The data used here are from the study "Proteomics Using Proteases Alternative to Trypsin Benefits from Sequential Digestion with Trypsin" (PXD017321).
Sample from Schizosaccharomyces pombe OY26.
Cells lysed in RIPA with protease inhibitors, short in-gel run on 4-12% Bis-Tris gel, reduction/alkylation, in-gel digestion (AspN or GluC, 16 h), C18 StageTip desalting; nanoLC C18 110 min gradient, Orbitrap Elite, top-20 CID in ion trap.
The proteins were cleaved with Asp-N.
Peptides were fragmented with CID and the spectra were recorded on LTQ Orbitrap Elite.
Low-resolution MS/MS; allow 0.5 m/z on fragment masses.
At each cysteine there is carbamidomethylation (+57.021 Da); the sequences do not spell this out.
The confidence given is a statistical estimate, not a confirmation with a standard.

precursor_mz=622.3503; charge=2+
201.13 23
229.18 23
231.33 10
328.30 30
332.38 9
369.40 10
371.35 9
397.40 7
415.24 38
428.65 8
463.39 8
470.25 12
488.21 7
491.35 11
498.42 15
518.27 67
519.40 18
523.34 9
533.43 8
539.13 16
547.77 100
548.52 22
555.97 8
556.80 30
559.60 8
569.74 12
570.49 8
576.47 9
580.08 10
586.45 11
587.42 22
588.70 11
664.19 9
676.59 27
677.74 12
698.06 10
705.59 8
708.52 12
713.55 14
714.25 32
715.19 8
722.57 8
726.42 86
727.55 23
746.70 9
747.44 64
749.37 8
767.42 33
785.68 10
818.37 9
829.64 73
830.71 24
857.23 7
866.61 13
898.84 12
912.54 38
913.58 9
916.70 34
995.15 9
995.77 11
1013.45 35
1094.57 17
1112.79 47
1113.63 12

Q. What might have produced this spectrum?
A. DLVSPLTWTVI
Confidence in the match: 99%
Other candidates: -

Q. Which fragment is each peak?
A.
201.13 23 a2
229.18 23 b2
231.33 10 y2
328.30 30 b3
332.38 9 y3
369.40 10 ?
371.35 9 ?
397.40 7 b4-18
415.24 38 b4
428.65 8 ?
463.39 8 ?
470.25 12 ?
488.21 7 ?
491.35 11 ?
498.42 15 ?
518.27 67 y4
519.40 18 y4 13C
523.34 9 ?
533.43 8 ?
539.13 16 ?
547.77 100 ?
548.52 22 ?
555.97 8 ?
556.80 30 ?
559.60 8 ?
569.74 12 ?
570.49 8 ?
576.47 9 ?
580.08 10 ?
586.45 11 ?
587.42 22 ?
588.70 11 ?
664.19 9 ?
676.59 27 ?
677.74 12 ?
698.06 10 ?
705.59 8 ?
708.52 12 b7-18
713.55 14 ?
714.25 32 ?
715.19 8 ?
722.57 8 ?
726.42 86 b7
727.55 23 b7 13C
746.70 9 ?
747.44 64 ?
749.37 8 ?
767.42 33 ?
785.68 10 ?
818.37 9 ?
829.64 73 y7
830.71 24 y7 13C
857.23 7 ?
866.61 13 ?
898.84 12 ?
912.54 38 b8
913.58 9 b8 13C
916.70 34 y8
995.15 9 ?
995.77 11 ?
1013.45 35 b9
1094.57 17 b10-18
1112.79 47 b10
1113.63 12 b10 13C

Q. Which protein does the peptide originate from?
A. Protein cft1 (cft1, O74733), residues 1078 to 1088.

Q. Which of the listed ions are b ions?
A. b2, b3, b4, b7, b8, b9 and b10.